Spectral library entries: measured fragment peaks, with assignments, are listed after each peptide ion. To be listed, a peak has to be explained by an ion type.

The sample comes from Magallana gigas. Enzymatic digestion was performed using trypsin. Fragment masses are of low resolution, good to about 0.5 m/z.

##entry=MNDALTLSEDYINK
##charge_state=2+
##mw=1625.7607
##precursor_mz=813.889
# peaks
868.3 : 1.00 y7+
1082.4 : 0.94 y9+
981.4 : 0.45 y8+
805.0 : 0.38 precursor-H2O++
1083.5 : 0.37 y9+ isotope
869.3 : 0.36 y7+ isotope
781.3 : 0.28 y6+
982.4 : 0.23 y8+ isotope
741.4 : 0.23 b7-H2O+
1195.5 : 0.19 y10+
652.3 : 0.17 y5+
545.2 : 0.16 b5+
759.4 : 0.16 b7+
646.3 : 0.14 b6+
782.4 : 0.14 y6+ isotope
628.3 : 0.12 b6-H2O+
537.2 : 0.10 y4+
1196.5 : 0.10 y10+ isotope
1266.6 : 0.08 y11+
432.2 : 0.08 b4+
1090.3 : 0.08 b10+
1381.6 : 0.08 y12+
414.2 : 0.07 b4-H2O+
958.5 : 0.07 b9-NH3+
361.3 : 0.07 b3+
261.3 : 0.06 y2+
760.3 : 0.06 b7+ isotope
1367.6 : 0.06 b12+ isotope
1253.5 : 0.06 b11+
1366.6 : 0.06 b12+
//
Confidence: firm

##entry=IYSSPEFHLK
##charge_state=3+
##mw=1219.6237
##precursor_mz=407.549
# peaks
472.9 : 1.00 y8++
554.4 : 0.40 y9++
249.3 : 0.32 a2+
277.3 : 0.25 b2+
386.0 : 0.23 y6++
401.6 : 0.20 precursor-H2O+++
545.5 : 0.13 y9-H2O++
464.0 : 0.09 y8-H2O++
136.1 : 0.04 imm(Y)
770.5 : 0.03 y6+
429.5 : 0.03 y7++
544.4 : 0.02 y4+
771.5 : 0.02 y6+ isotope
//
Confidence: firm

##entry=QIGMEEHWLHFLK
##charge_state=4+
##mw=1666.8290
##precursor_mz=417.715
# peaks
476.5 : 1.00 y11+++
407.6 : 0.45 y3+ or y9-H2O+++
364.8 : 0.32 y8-H2O+++
508.1 : 0.18 b12+++ or y12-H2O+++
370.7 : 0.16 y8+++
541.2 : 0.15 b5-H2O+
491.0 : 0.13 y7++
620.1 : 0.09 y9++
555.3 : 0.06 y8++
225.2 : 0.04 b2-NH3+
544.5 : 0.03 y4+
422.4 : 0.03 y6++
//
Confidence: firm

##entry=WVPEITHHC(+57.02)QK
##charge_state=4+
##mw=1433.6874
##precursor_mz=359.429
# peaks
384.0 : 1.00 y9+++
405.9 : 0.46 y6++
462.4 : 0.24 y7++
417.1 : 0.13 y10+++ or y3-H2O+
258.2 : 0.12 a2+ or y2-NH3+
286.3 : 0.12 b2+
308.7 : 0.11 y7+++
435.4 : 0.10 y3+
//
Confidence: firm

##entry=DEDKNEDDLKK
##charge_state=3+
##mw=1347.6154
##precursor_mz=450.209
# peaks
552.9 : 1.00 y9++
431.5 : 0.60 y7++
544.0 : 0.35 y9-H2O++
602.3 : 0.24 b5+
503.4 : 0.13 y4+
618.4 : 0.11 y5+
//
Confidence: good